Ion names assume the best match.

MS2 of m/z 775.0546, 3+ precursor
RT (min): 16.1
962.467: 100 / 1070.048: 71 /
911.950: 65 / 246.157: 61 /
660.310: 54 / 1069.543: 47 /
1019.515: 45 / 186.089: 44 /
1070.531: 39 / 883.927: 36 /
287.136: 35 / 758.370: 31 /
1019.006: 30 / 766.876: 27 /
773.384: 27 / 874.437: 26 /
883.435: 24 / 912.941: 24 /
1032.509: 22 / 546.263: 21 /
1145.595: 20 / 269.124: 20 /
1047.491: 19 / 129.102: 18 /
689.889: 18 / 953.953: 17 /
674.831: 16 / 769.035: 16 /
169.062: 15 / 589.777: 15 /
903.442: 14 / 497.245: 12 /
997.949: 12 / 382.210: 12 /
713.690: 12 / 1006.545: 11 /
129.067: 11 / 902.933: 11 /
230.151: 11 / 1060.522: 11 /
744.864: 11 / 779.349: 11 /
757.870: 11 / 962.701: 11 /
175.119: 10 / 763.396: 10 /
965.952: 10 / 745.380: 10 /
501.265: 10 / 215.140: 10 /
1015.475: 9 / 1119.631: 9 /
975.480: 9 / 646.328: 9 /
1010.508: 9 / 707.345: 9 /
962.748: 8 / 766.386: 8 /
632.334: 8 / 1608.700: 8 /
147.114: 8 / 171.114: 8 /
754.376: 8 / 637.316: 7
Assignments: y1 +R = 175.119 | y2 +A = 246.157 | y5 +GQD = 546.263 | y6 +N = 660.310 | y7 +I = 773.384 | y8 +T = 874.437 | y9 +T = 975.480 | y10 +G = 1032.509 | y11 +L = 1145.595 | y14 2+ +RDD = 766.386 | y16 2+ +PH = 883.435 | y17 2+ +G = 911.950 | y18 2+ +T = 962.467 | y19 2+ +L = 1019.006 | y20 2+ +T = 1069.543 | b2 +GQ = 186.089 | b3 +T = 287.136 | b5 +LT = 501.265 | b11 2+ = 589.777 | b12 2+ +L = 646.328 | b13 2+ +G = 674.831 | y10-NH3 = 1015.475 | y14-NH3 2+ = 757.870 | y17-H2O 2+ = 902.933 | y17-NH3 2+ = 903.442 | y18-NH3 2+ = 953.953 | y19-NH3 2+ = 1010.508 | y20-H2O 2+ = 1060.522 | b2-NH3 = 169.062 | b3-H2O = 269.124 | b4-H2O = 382.210 | b12-H2O 2+ = 637.316 | b15-H2O 2+ = 766.876 | p-H2O 3+ = 769.035 | int. LG = 171.114 | int. TL = 215.140 | y19 2+ iso1 = 1019.515 | y20 2+ iso1 = 1070.048
Top hit: GQTLTGPHRDDLGTTINGQDAR, likely, 75%; or another sequence or form, unlikely, 25%
Observed mass: 2322.142 Da

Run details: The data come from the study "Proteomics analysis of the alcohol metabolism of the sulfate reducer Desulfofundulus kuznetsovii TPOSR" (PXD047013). Sample: Desulfofundulus sp. TPOSR. The sample: strain: TPOSR (DSM 110707); genome: GCF_011393055.1; material: cells; treatment: lactate (20 mM) as electron donor; time: mid-exponential phase. The digestion used trypsin. Instrument used: Orbitrap Exploris 480. Fragmentation used: HCD.